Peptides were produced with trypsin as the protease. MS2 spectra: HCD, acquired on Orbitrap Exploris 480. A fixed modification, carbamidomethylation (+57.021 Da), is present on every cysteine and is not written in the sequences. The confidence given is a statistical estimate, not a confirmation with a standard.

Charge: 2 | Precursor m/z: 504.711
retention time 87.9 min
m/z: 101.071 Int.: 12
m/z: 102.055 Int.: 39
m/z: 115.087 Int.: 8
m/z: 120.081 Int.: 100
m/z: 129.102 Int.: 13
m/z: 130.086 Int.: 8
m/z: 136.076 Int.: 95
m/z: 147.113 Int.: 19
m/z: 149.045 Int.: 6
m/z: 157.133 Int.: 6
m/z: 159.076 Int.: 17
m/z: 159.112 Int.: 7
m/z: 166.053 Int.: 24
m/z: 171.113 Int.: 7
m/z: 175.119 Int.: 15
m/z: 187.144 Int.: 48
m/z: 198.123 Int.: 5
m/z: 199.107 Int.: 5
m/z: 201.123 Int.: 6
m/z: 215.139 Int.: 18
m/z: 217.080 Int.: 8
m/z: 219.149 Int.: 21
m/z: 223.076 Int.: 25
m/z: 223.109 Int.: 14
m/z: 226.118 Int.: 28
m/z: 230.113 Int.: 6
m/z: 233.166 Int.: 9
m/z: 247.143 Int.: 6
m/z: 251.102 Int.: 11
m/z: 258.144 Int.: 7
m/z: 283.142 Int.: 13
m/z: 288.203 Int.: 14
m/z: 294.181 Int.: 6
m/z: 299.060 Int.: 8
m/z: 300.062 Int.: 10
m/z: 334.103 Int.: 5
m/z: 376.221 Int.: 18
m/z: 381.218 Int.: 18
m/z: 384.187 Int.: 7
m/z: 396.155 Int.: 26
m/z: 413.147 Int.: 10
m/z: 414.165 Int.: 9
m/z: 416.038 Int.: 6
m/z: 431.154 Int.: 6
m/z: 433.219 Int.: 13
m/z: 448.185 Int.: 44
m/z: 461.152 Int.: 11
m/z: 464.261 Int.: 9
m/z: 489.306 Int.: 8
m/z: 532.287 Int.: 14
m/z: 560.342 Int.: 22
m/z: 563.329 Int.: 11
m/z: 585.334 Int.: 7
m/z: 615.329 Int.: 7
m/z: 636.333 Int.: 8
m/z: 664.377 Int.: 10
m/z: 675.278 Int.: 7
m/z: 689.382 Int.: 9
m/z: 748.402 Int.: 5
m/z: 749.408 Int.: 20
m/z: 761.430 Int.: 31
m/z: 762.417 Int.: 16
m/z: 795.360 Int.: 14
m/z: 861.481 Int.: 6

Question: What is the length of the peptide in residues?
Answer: Length: 8 residues.

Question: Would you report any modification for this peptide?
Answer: Yes: oxidation on M8.

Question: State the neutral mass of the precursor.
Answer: Subtract 1.00728 from the m/z and multiply the result by 2: 1007.407 Da.

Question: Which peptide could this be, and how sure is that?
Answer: YSYFPQGM(ox) - 99%

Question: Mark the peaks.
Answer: {"y1": 166.053, "y2": 223.076, "y4": 448.185, "b2": 251.102, "b3": 414.165, "y1-CH4SO": 102.055, "y2-CH4SO": 159.076, "y3-NH3": 334.103, "y4-CH4SO": 384.187, "y4-NH3": 431.154, "b3-H2O": 396.155, "a2": 223.109, "int(PQG)": 283.142, "imm. Q": 101.071, "imm. F": 120.081, "imm. Y": 136.076}
Probably mixed in: TLTDEDFEALTQK, charge 3, m/z 504.25; its peaks: y1 147.113, b2 215.139, y3 376.221, y4 489.306, y5 560.342, b6 675.278, y6 689.382